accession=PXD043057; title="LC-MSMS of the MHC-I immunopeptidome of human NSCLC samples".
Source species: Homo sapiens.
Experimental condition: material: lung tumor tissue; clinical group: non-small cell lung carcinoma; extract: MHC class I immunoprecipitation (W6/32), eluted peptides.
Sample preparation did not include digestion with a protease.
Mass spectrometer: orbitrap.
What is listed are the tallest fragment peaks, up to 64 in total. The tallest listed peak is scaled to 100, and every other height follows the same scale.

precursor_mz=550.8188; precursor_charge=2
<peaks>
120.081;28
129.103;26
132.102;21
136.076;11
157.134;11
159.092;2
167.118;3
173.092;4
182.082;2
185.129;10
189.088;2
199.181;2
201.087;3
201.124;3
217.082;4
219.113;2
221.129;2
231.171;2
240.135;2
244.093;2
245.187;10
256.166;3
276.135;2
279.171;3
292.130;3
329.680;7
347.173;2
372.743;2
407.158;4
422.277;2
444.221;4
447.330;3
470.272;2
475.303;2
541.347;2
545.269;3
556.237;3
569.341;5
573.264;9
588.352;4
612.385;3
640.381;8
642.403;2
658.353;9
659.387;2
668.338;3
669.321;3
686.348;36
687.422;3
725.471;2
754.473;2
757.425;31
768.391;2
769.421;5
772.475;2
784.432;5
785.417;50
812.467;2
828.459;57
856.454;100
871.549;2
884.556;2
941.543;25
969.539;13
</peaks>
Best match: SEARELVALL
Estimated probability: 99%
Mods: none; Calculated monoisotopic mass: 1099.6237 Da; Error: -0.6 ppm; Share of listed intensity explained: 71%; Cleavages seen: 7 of 9; Organism: Homo sapiens; Residues whose order the peaks leave open: S1-E2, A3-R4
Annotation: 132.102 (y1), 245.187 (y2), 884.556 (y8), 217.082 (b2), 444.221 (b4), 573.264 (b5), 686.348 (b6), 785.417 (b7), 856.454 (b8), 969.539 (b9), 556.237 (b5-NH3), 668.338 (b6-H2O), 669.321 (b6-NH3), 768.391 (b7-NH3), 189.088 (a2), 545.269 (a5), 658.353 (a6), 757.425 (a7), 828.459 (a8), 941.543 (a9), 157.134 (internal AL-CO), 173.092 (internal EA-CO), 185.129 (internal AL), 201.087 (internal EA), 470.272 (internal AREL)